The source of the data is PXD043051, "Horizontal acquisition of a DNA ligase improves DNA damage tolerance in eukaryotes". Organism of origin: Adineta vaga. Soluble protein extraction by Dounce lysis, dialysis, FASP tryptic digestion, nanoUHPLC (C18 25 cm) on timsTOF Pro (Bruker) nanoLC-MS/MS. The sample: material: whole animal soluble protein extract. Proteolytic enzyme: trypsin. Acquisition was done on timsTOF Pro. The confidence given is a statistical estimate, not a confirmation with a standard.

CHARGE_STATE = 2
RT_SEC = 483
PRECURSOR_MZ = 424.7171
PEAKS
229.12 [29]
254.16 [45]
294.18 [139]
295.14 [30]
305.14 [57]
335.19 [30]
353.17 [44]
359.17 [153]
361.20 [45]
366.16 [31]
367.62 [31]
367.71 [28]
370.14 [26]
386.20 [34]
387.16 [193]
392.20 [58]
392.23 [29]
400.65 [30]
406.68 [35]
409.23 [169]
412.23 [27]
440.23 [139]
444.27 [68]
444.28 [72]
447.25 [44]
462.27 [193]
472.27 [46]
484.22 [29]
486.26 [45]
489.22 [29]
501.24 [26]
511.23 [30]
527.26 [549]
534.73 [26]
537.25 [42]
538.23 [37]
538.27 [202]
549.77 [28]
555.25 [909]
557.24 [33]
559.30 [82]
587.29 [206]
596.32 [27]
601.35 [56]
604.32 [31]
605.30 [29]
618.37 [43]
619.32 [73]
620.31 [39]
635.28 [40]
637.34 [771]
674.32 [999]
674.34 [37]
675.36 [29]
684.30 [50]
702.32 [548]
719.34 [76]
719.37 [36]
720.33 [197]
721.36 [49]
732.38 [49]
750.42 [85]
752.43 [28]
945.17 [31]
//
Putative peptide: DDRPAFK
Match probability: 95%
Alternative assignments: none found
Modified residues: none | Molecular formula: C37H57N11O12 | Monoisotopic mass: 847.4188 Da | Precursor neutral mass: 847.420 Da | Stretches of unproven order: none
Peak annotations: [(294.18, "y2"), (462.27, "y4"), (618.37, "y5"), (387.16, "b3"), (484.22, "b4"), (555.25, "b5"), (702.32, "b6"), (601.35, "y5-NH3"), (370.14, "b3-NH3"), (538.23, "b5-NH3"), (684.30, "b6-H2O"), (359.17, "a3"), (527.26, "a5"), (674.32, "a6"), (440.23, "int(DRPA)")]